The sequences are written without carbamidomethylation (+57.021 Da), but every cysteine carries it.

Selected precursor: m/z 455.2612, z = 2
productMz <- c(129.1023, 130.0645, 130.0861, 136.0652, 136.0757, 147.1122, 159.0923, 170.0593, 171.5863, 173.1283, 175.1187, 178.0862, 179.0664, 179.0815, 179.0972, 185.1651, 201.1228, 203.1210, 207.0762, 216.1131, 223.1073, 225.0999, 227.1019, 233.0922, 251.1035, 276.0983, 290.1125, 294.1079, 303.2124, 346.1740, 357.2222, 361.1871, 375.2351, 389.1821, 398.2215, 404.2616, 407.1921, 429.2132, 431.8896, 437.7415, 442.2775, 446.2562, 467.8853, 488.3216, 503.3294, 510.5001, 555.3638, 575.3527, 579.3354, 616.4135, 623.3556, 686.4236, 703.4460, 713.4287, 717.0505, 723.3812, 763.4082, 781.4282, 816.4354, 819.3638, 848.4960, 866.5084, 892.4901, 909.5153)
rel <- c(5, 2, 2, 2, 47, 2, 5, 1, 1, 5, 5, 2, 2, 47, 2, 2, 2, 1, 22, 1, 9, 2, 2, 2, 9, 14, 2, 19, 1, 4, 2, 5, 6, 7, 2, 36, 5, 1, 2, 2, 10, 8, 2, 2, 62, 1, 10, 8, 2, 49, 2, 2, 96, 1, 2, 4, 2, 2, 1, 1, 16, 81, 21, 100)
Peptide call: [Carbamyl]-YSLVTRK
Chance of being right: 85%
Molecular formula: C40H68N12O12
Theoretical neutral mass: 908.5080 Da
Precursor mass error: -0.1 ppm
Share of listed intensity explained: 69%
Bond coverage: 6 of 6
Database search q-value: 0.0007
Precursor neutral mass: 908.508 Da
Residues whose order the peaks leave open: none
Matched peaks:
129.1023: y1-18
130.0861: y1-17
136.0757: imm. Y
147.1122: y1
173.1283: int. SL-28
179.0815: a1
201.1228: int. SL
207.0762: b1
276.0983: b2-18
294.1079: b2
303.2124: y2
357.2222: int. VTR
389.1821: b3-18
404.2616: y3
407.1921: b3
446.2562: prec-18^2
503.3294: y4
616.4135: y5
686.4236: y6-17
703.4460: y6
763.4082: b6
909.5153: prec

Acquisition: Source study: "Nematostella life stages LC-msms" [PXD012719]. The sample derives from Nematostella vectensis. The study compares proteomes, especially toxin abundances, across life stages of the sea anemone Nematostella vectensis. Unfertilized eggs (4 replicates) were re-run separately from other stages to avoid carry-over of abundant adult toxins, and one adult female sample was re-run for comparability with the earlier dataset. Cleaved with trypsin. Instrument for these spectra: Q Exactive. Charge deconvolution was applied to those fragments whose charge was readable.